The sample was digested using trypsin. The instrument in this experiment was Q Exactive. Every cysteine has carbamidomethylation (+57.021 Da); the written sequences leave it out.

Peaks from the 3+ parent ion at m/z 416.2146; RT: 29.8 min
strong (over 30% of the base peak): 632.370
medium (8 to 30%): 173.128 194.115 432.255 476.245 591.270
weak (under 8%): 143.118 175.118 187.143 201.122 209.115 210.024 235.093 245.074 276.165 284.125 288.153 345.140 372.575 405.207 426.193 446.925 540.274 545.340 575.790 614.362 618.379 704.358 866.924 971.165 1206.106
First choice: AVVDSAIDAETR [99%]
Chemical formula: C51H87N15O21
Calculated mass: 1245.6201 Da
Precursor error: +1.5 ppm
Share of listed intensity explained: 21%
Bonds covered: 6 of 11
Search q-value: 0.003
Precursor neutral mass: 1245.622 Da
Order taken from the database: A1-A6
Interpreted peaks: y(1) 175.118; y(2) 276.165; y(3) 405.207; y(4) 476.245; y(5) 591.270; y(6) 704.358; a(2) 143.118